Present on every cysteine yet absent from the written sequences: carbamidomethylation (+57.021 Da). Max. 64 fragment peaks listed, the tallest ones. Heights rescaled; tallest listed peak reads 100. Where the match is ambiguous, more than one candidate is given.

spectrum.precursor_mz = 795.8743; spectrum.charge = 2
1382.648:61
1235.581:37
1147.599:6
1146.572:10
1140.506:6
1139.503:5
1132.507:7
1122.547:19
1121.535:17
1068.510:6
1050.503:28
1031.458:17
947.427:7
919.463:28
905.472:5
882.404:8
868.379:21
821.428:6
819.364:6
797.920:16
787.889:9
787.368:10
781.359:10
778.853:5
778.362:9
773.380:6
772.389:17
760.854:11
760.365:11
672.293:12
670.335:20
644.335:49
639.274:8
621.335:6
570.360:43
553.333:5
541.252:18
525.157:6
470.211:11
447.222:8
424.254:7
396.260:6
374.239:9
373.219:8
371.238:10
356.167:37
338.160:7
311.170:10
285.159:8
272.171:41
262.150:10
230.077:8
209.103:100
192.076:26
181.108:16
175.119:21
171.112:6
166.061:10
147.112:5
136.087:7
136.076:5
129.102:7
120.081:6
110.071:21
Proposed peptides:
1. AHFNAMFQPSSPTR, probability 0.99
Modifications: none | Elemental formula: C70H103N21O20S | Calculated monoisotopic mass: 1589.7409 Da | Matched intensity: 56% | Bond coverage: 10 of 13 | Protein's organism: Homo sapiens | Measured neutral mass: 1589.734 Da | Residues the ladder does not order: P9-S11, P12-T13
Marked peaks:
* 209.103 = b2
* 1382.648 = y12
* 644.335 = y6
* 1235.581 = y11
* 356.167 = b3
* 1050.503 = y9
* 919.463 = y8
* 110.071 = immonium H
* 175.119 = y1
* 1122.547 = y10 iso1
* 541.252 = b5
* 1121.535 = y10
* 772.389 = y7
* 181.108 = a2
* 672.293 = b6
* 470.211 = b4
* 760.365 = y13++
* 787.368 = prec-NH3++
* 373.219 = y3
* 947.427 = b8
* 338.160 = b3-H2O
* 819.364 = b7
* 120.081 = immonium F

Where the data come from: The sample under study is from Homo sapiens. Conditions of this sample: strain: K562; treatment: none (nuclear proteome); extract: nuclear extract, FASP digest; method: label-free, SAX fractionation; fraction: SAX pH 11. Peptides were generated by digestion with trypsin. The technique used to fragment the peptides was HCD.